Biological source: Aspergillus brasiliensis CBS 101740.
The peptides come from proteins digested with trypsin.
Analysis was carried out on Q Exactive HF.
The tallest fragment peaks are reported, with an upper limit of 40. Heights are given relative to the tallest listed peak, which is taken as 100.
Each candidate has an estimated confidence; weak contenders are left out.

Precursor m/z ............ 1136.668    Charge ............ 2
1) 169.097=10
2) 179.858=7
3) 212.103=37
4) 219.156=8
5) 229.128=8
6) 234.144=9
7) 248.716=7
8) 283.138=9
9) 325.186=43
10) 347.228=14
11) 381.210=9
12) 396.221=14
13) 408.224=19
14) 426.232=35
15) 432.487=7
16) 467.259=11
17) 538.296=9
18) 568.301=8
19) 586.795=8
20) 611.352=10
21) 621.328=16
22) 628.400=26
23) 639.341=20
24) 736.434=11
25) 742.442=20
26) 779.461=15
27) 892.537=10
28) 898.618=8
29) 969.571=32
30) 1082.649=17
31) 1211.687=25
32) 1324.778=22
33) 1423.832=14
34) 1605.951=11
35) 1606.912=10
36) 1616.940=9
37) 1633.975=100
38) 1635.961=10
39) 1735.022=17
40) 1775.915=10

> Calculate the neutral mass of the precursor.
A neutral mass of 2271.321 Da follows from (m/z − 1.00728) × 2.

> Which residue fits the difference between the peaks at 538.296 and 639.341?
That is a gap of 101.045, so it matches threonine (T) (residue mass 101.048).

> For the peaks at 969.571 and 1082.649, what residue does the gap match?
The interval measures 113.078 and matches leucine or isoleucine (L/I), residue mass 113.084.

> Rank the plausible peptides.
AAAPNLTPIVLELGGINPAIISK
Match confidence: almost certain, 99%

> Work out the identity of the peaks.
| m/z | ion |
|---|---|
| 169.10 | int. AP |
| 212.10 | int. PN |
| 234.14 | y2 |
| 283.14 | int. APN |
| 325.19 | int. PNL |
| 347.23 | y3 |
| 396.22 | int. APNL |
| 426.23 | int. PNLT |
| 538.30 | b6 |
| 611.35 | a7 |
| 621.33 | b7-H2O |
| 628.40 | y6 |
| 639.34 | b7 |
| 742.44 | y7 |
| 969.57 | y10 |
| 1082.65 | y11 |
| 1211.69 | y12 |
| 1324.78 | y13 |
| 1423.83 | y14 |
| 1616.94 | y16-NH3 |
| 1633.98 | y16 |
| 1735.02 | y17 |